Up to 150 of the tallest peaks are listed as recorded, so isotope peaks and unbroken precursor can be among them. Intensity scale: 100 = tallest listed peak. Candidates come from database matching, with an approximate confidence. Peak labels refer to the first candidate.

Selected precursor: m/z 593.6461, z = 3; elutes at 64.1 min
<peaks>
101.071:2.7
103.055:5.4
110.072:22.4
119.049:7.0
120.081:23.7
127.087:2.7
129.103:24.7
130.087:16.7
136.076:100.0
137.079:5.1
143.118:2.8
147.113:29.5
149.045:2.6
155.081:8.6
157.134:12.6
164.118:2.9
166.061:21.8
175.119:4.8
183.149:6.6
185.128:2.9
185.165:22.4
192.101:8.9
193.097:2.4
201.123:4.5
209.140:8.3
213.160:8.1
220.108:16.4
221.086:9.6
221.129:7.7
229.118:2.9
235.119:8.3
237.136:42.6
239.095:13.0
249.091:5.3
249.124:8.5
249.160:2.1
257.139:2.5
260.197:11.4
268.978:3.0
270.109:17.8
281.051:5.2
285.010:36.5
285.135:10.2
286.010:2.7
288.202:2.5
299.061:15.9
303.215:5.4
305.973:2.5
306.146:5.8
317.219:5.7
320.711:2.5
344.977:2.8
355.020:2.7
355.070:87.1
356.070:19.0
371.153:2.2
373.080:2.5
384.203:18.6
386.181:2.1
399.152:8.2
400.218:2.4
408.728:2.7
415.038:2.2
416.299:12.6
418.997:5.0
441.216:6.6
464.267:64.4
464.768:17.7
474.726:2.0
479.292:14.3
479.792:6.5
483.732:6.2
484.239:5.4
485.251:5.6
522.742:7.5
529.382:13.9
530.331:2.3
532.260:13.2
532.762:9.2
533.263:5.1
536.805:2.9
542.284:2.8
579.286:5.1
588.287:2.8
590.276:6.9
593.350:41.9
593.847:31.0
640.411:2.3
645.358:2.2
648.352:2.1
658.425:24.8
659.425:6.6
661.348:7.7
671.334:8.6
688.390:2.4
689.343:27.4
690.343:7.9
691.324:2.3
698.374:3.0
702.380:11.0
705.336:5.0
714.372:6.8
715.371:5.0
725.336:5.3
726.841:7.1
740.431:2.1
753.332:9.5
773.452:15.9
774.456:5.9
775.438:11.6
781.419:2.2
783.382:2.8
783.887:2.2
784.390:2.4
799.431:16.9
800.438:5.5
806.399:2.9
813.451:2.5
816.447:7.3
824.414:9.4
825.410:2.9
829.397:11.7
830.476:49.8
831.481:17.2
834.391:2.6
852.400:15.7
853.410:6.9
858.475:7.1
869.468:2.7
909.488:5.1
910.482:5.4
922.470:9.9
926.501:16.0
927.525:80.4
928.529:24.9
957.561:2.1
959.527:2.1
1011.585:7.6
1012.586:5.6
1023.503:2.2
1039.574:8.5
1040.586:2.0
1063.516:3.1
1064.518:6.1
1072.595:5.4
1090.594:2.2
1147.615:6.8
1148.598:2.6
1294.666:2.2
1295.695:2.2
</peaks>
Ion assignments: 147.113 -> y1 +K, 303.215 -> y2 +R, 416.299 -> y3 +I, 529.382 -> y4 +I, 658.425 -> y5 +E, 773.452 -> y6 +D, 830.476 -> y7 +G, 927.525 -> y8 +P, 464.267 -> y8²⁺, 1090.594 -> y9 +Y, 1147.615 -> y10 +G, 698.374 -> y12²⁺ +TF, 237.136 -> b2 +VH, 384.203 -> b3 +F, 485.251 -> b4 +T, 689.343 -> b6 +FG, 852.400 -> b7 +Y, 129.103 -> y1-H2O, 130.087 -> y1-NH3, 640.411 -> y5-H2O, 320.711 -> y5-H2O²⁺, 813.451 -> y7-NH3, 671.334 -> b6-H2O, 834.391 -> b7-H2O, 209.140 -> a2, 661.348 -> a6, 824.414 -> a7, 127.087 -> int(PG-CO), 155.081 -> int(PG), 221.129 -> int(FT-CO), 249.124 -> int(FT), 257.139 -> int(HF-CO), 270.109 -> int(PGD), 285.135 -> int(HF), 306.146 -> int(TFG), 386.181 -> int(HFT), 399.152 -> int(PGDE), 110.072 -> H immonium, 120.081 -> F immonium, 136.076 -> Y immonium, 137.079 -> Y immonium+i, 464.768 -> y8²⁺+i, 659.425 -> y5+i, 690.343 -> b6+i, 774.456 -> y6+i, 825.410 -> a7+i, 831.481 -> y7+i, 853.410 -> b7+i, 928.529 -> y8+i
Interpretation: VHFTFGYPGDEIIRK
Estimated probability: 99%
Not ruled out: none
PTMs: none
Elemental formula: C84H123N21O22
Calculated mass: 1777.9152 Da
Backbone bonds with an ion: 13 of 14
Observed mass: 1777.916 Da

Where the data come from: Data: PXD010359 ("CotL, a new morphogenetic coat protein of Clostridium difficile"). Sample organism: Clostridioides difficile 630. Recorded for this sample: strain: 630; material: spores; extract: total spore proteins, urea 8 M. Protease used: trypsin. These are HCD spectra acquired on Q Exactive HF.